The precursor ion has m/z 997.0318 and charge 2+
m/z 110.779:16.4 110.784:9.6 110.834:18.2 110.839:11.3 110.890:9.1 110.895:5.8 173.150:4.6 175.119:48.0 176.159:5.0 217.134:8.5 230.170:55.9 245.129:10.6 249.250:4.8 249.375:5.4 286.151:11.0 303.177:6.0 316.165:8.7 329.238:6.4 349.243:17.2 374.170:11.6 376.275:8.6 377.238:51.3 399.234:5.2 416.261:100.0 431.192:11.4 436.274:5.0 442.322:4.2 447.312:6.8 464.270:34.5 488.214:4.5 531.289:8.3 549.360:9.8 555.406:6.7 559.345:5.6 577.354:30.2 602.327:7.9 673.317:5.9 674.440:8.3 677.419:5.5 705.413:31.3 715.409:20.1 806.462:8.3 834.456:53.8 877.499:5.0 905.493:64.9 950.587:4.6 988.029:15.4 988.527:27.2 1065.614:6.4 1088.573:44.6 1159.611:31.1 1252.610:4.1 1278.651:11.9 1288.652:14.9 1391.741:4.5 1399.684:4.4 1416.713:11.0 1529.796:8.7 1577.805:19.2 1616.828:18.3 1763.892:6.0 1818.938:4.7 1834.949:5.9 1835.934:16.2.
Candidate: (+229.16)-FSLQEAPFELADLQR
Est. probability: 99%
Calculated mass: 1992.0519 Da
Precursor mass error: -1.4 ppm
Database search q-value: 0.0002
Observed mass: 1992.049 Da
Fragment matches:
m/z 110.779:16.4[unknown] 110.784:9.6[unknown] 110.834:18.2[unknown] 110.839:11.3[unknown] 110.890:9.1[unknown] 110.895:5.8[unknown] 173.150:4.6[unknown] 175.119:48.0[y1] 176.159:5.0[unknown] 217.134:8.5[int. PF-CO] 230.170:55.9[cleaved tag] 245.129:10.6[int. PF] 249.250:4.8[unknown] 249.375:5.4[unknown] 286.151:11.0[y2-NH3] 303.177:6.0[y2] 316.165:8.7[int. APF] 329.238:6.4[unknown] 349.243:17.2[a1] 374.170:11.6[int. PFE] 376.275:8.6[unknown] 377.238:51.3[b1] 399.234:5.2[y3-NH3] 416.261:100.0[y3] 431.192:11.4[unknown] 436.274:5.0[a2] 442.322:4.2[unknown] 447.312:6.8[unknown] 464.270:34.5[b2] 488.214:4.5[unknown] 531.289:8.3[y4] 549.360:9.8[a3] 555.406:6.7[unknown] 559.345:5.6[b3-H2O] 577.354:30.2[b3] 602.327:7.9[y5] 673.317:5.9[int. PFELAD] 674.440:8.3[unknown] 677.419:5.5[a4] 705.413:31.3[b4] 715.409:20.1[y6] 806.462:8.3[a5] 834.456:53.8[b5] 877.499:5.0[a6] 905.493:64.9[b6] 950.587:4.6[unknown] 988.029:15.4[parent-H2O²⁺] 988.527:27.2[parent-NH3²⁺] 1065.614:6.4[unknown] 1088.573:44.6[y9] 1159.611:31.1[y10] 1252.610:4.1[unknown] 1278.651:11.9[b9] 1288.652:14.9[y11] 1391.741:4.5[b10] 1399.684:4.4[y12-NH3] 1416.713:11.0[y12] 1529.796:8.7[y13] 1577.805:19.2[b12] 1616.828:18.3[y14] 1763.892:6.0[unknown] 1818.938:4.7[b14] 1834.949:5.9[unknown] 1835.934:16.2[unknown].

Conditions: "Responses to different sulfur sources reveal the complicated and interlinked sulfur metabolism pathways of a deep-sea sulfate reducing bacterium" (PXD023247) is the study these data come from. Sample from Oceanidesulfovibrio marinus. Experimental condition: run type: fraction series; strain: CS1; material: cells. The proteins had been digested by trypsin. Fragment spectra were generated by HCD and measured on Q Exactive Plus.